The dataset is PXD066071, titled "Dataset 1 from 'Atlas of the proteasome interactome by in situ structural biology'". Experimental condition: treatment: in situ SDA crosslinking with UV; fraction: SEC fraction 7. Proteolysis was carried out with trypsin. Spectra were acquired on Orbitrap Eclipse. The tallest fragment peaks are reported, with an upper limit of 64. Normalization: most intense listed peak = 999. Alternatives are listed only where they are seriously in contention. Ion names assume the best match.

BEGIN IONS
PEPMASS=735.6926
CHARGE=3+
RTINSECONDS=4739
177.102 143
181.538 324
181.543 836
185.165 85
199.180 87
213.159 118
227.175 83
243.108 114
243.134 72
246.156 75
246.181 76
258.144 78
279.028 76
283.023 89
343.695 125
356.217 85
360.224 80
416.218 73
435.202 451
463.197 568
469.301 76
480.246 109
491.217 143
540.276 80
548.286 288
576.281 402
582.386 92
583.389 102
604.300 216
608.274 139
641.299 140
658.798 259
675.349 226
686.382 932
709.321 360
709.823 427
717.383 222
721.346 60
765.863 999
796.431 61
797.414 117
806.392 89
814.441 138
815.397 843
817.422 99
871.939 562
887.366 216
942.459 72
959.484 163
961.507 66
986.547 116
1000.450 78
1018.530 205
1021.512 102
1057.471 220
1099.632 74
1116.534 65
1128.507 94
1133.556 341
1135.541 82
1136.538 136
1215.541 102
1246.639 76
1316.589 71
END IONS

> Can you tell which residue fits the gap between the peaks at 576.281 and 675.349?
With a residue mass of 99.068, valine (V) matches the gap of 99.068.

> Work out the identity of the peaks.
765.863: y14++ | 815.397: y15++ | 463.197: b4 | 871.939: y16++ | 435.202: a4 | 709.823: y13++ iso1 | 576.281: b5 | 709.321: y13++ | 548.286: a5 | 658.798: y12++ | 675.349: b6 | 1057.471: y9 | 887.366: y7 | 641.299: y5 | 608.274: y11++ | 213.159: internal IV | 1215.541: y11 | 1128.507: y10 | 806.392: y15-H2O++ | 185.165: internal IV-CO | 1000.450: y8 | 246.156: y2 | 1316.589: y12

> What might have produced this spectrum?
[Gln->pyro-Glu]-QFGFIVLTTSAGIMDHEEAR
Posterior probability: 99%

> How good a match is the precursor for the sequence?
Compared with the calculated m/z (735.6930), the error amounts to -0.6 ppm.

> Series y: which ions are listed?
y2, y5, y7, y8, y9, y10, y11, y12, y13, y14, y15 and y16.

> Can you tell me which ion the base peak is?
m/z 765.863 is due to y14++, that is, the last 14 residues (LTTSAGIMDHEEAR), charge 2+.